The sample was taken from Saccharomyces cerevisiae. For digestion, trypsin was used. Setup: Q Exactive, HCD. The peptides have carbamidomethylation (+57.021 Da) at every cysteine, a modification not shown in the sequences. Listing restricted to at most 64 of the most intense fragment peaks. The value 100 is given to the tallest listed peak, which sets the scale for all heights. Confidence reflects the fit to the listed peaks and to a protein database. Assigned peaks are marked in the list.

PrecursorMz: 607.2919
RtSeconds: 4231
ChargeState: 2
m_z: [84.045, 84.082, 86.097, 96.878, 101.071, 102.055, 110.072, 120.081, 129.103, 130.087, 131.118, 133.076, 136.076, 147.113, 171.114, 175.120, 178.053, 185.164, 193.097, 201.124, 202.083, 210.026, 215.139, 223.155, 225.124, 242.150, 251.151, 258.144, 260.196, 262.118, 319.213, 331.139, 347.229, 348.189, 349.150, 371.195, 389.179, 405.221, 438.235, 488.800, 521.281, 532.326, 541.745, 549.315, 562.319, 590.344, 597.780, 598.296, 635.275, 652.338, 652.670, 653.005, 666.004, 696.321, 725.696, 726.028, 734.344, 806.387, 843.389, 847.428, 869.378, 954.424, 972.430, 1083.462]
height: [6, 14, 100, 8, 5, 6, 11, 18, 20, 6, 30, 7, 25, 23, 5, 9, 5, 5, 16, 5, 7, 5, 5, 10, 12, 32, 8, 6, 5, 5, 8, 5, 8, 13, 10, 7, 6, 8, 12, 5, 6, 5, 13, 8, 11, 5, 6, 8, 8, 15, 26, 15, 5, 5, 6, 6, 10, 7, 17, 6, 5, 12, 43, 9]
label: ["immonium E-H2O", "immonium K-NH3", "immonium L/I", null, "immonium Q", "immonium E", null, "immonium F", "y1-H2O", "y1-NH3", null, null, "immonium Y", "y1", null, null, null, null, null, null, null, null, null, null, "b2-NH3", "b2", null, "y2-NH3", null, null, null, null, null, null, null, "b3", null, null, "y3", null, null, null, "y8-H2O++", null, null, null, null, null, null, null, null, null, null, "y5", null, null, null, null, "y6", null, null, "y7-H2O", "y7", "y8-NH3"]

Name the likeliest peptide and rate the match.
LQEFEEYQK
Probability correct: 99%
Likely interfering peptide: RGYEEVITPNM(+15.99)YNSK (3+), giving y3 = 348.189 | b5 = 635.275 | b6 = 734.344 | b7 = 847.428 | y7 = 869.378